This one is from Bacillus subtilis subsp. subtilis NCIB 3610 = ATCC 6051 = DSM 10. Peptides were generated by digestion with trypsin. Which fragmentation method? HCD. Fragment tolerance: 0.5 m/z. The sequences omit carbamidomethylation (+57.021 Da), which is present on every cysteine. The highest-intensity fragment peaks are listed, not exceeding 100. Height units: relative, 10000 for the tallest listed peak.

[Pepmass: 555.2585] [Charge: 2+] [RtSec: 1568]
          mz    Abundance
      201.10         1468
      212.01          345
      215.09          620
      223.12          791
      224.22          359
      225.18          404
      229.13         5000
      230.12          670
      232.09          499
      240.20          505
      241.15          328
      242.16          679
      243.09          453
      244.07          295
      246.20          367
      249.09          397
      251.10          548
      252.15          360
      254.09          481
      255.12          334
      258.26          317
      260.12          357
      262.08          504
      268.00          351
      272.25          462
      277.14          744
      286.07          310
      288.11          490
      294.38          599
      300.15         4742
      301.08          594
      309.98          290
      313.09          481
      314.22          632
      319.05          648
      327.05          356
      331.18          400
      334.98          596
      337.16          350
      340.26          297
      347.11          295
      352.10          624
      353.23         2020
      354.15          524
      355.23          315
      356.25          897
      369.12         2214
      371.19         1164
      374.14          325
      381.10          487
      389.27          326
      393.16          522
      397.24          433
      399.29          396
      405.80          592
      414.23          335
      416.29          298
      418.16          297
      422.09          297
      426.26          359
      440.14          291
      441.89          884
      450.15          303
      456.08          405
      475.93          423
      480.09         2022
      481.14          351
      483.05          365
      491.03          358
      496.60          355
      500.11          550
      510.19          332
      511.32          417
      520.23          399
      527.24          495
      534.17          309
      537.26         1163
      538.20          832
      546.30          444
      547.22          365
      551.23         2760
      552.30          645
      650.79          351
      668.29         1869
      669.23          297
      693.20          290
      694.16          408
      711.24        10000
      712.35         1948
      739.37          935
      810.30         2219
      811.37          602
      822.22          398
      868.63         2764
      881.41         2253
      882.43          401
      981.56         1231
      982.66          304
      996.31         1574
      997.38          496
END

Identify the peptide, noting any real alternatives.
LDAVCASMSR - very high

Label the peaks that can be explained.
y2 262.08
y3 393.16
y4 480.09
y5 551.23
y6 711.24
y6^2+ 356.25
y7 810.30
y8 881.41
y9 996.31
b2 229.13
b3 300.15
y5-NH3 534.17
y6-H2O 693.20
b4-H2O 381.10
a2 201.10
a4 371.19
y4 13C 481.14
y5 13C 552.30
y6 13C 712.35
y7 13C 811.37
y8 13C 882.43
y9 13C 997.38